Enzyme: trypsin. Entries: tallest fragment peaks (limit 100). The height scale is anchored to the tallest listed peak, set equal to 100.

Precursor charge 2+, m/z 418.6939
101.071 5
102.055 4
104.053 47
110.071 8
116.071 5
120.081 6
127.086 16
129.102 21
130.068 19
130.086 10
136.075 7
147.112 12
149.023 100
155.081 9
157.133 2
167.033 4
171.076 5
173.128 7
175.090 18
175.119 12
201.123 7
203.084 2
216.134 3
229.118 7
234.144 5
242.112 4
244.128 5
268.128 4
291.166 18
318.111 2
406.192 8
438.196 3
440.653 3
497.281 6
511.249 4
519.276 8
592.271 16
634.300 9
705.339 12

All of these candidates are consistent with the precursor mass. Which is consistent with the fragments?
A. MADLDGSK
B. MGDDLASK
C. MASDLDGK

MADLDGSK, option A. Matched fragment ions of the b and y series: 9 for A, 3 for B and 4 for C.

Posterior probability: 0.99
Explained peaks: 147.112 [y1 +K], 234.144 [y2 +S], 291.166 [y3 +G], 406.192 [y4 +D], 519.276 [y5 +L], 634.300 [y6 +D], 705.339 [y7 +A], 203.084 [b2 +MA], 318.111 [b3 +D], 129.102 [y1-18], 130.086 [y1-17], 216.134 [y2-18], 175.090 [a2], 104.053 [imm(M)]